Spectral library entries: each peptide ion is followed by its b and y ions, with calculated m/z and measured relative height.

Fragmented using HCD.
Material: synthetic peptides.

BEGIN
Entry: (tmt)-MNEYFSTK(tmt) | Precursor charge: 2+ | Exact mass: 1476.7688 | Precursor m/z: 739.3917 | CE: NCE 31
Peak m/z|rel. int. (%)|ion
361.211|64|b1
376.276|54|y1
475.254|36|b2
477.323|33|y2
564.355|71|y3
604.296|97|b3
711.424|89|y4
767.360|80|b4
874.487|96|y5
914.428|69|b5
1001.460|37|b6
1003.530|33|y6
1102.508|22|b7
1117.573|100|y7
END

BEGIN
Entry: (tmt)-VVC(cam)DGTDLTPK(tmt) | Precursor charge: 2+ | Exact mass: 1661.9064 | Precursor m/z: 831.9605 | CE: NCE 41
Peak m/z|rel. int. (%)|ion
329.239|67|b1
376.276|28|y1
428.307|27|b2
452.271|1|y6++
473.328|100|y2
574.376|11|y3
588.338|8|b3
687.460|8|y4
703.365|30|b4
760.386|6|b5
802.487|2|y5
861.434|4|b6
903.535|1|y6
960.556|3|y7
976.461|45|b7
1075.583|1|y8
1089.545|8|b8
1190.592|3|b9
1235.614|1|y9
END

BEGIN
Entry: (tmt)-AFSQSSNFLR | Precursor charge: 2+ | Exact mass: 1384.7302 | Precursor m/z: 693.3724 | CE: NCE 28
Peak m/z|rel. int. (%)|ion
175.119|100|y1
288.203|8|y2
301.207|83|b1
435.271|10|y3
448.276|35|b2
535.308|18|b3
549.314|5|y4
636.346|9|y5
663.366|30|b4
723.378|20|y6
750.398|19|b5
837.430|10|b6
851.437|10|y7
938.469|34|y8
951.473|39|b7
1085.537|49|y9
1098.542|33|b8
1211.626|36|b9
END

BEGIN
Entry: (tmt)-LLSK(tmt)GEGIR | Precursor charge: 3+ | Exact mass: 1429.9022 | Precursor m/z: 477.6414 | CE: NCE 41
Peak m/z|rel. int. (%)|ion
175.119|100|y1
288.203|4|y2
343.254|50|b1
345.224|48|y3
450.818|15|b4++
456.338|23|b2
474.267|4|y4
479.328|25|b5++
488.293|12|y7++
531.289|16|y5
543.370|14|b3
543.850|47|b6++
544.835|28|y8++
572.361|46|b7++
888.546|2|y6
975.578|6|y7
1088.662|4|y8
END

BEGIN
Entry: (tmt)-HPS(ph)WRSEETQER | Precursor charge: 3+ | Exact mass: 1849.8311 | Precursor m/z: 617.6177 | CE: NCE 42
Peak m/z|rel. int. (%)|ion
175.119|88|y1
184.118|6|b1++
304.162|7|y2
367.229|100|b1
432.220|7|y3
517.747|4|y8++
533.268|25|y4
659.793|10|b8++
662.310|21|y5
774.346|2|b10++
791.353|14|y6
878.385|32|y7
1060.493|2|b6
END

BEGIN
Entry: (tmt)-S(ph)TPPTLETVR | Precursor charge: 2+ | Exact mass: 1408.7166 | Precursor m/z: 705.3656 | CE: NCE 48
Peak m/z|rel. int. (%)|ion
175.119|100|y1
274.187|19|y2
375.235|33|y3
397.169|12|b1
408.235|2|y7++
498.216|3|b2
504.278|6|y4
617.362|7|y5
718.409|5|y6
815.462|12|y7
912.515|13|y8
1013.563|2|y9
END

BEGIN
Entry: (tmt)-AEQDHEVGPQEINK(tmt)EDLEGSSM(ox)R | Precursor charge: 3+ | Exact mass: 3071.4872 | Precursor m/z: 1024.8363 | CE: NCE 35
Peak m/z|rel. int. (%)|ion
175.119|14|y1
301.207|18|b1
405.701|14|b5++
430.250|21|b2
470.222|29|b6++
519.756|11|b7++
548.267|11|b8++
553.240|11|y5
558.308|11|b3
660.823|7|b10++
673.335|100|b4
725.344|18|b11++
781.886|4|b12++
795.367|14|y7
810.394|21|b5
812.414|4|y12++
910.393|7|y8
939.437|46|b6
989.491|7|y15++
1017.536|7|b14++
1038.505|32|b7
1067.536|7|y17++
1082.058|11|b15++
1095.527|18|b8
1132.057|4|y18++
1139.571|39|b16++
1200.587|18|y19++
1260.635|18|b18++
1289.145|4|b19++
1320.638|4|b10
1332.661|7|b20++
1449.681|7|b11
END

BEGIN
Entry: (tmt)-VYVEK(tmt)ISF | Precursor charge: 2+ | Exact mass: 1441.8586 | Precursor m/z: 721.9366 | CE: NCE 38
Peak m/z|rel. int. (%)|ion
329.239|100|b1
492.302|52|b2
539.339|79|b5++
591.370|38|b3
595.881|41|b6++
639.397|36|b7++
720.413|41|b4
723.460|28|y4
852.503|25|y5
951.571|20|y6
1114.635|56|y7
END

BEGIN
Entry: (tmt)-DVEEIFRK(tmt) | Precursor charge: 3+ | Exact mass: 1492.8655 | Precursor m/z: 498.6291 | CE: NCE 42
Peak m/z|rel. int. (%)|ion
340.226|11|y3++
345.197|52|b1
376.276|57|y1
396.768|41|y4++
444.266|35|b2
461.290|19|y5++
525.811|7|y6++
573.308|74|b3
575.345|39|y7++
702.351|100|b4
815.435|21|b5
962.503|7|b6
END

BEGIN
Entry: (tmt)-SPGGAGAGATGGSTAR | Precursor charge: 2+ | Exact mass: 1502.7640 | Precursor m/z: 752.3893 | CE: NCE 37
Peak m/z|rel. int. (%)|ion
175.119|23|y1
317.202|84|b1
471.276|4|b3
528.298|8|b4
548.279|8|y6
594.292|18|y15++
599.335|5|b5
649.326|5|y7
656.357|10|b6
720.363|15|y8
727.394|9|b7
777.385|11|y9
784.415|10|b8
848.422|5|y10
855.452|12|b9
905.444|11|y11
956.500|7|b10
976.481|6|y12
1033.502|7|y13
1090.524|13|y14
1187.576|100|y15
END